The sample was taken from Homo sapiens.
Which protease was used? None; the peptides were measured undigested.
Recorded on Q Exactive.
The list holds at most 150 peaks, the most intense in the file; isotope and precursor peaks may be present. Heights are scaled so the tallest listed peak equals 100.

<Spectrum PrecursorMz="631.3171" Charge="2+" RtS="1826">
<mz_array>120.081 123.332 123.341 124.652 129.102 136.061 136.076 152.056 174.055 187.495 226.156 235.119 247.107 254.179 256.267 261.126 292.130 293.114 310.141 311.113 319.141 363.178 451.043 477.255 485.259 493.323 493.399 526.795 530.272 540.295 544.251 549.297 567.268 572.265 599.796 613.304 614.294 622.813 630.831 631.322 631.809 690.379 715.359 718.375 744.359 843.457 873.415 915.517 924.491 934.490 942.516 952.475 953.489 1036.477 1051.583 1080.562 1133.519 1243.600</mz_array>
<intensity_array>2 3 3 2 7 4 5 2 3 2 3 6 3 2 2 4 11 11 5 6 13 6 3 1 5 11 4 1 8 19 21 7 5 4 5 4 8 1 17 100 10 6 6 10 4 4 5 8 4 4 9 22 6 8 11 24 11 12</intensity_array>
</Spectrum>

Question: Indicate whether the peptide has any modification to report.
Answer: No, none.

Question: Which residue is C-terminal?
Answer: Tyrosine [Y].

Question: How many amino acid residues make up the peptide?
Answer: 10 residues in total.

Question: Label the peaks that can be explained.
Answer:
- 310.141: y2
- 544.251: y4
- 744.359: y6
- 873.415: y7
- 1036.477: y8
- 1133.519: y9
- 567.268: y9++
- 226.156: b2
- 718.375: b6
- 952.475: b8
- 1080.562: b9
- 292.130: y2-H2O
- 293.114: y2-NH3
- 934.490: b8-H2O
- 924.491: a8
- 622.813: prec-NH3++
- 363.178: PHQ internal
- 136.076: imm. Y

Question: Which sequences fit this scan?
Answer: KPYESIPHQY - 99%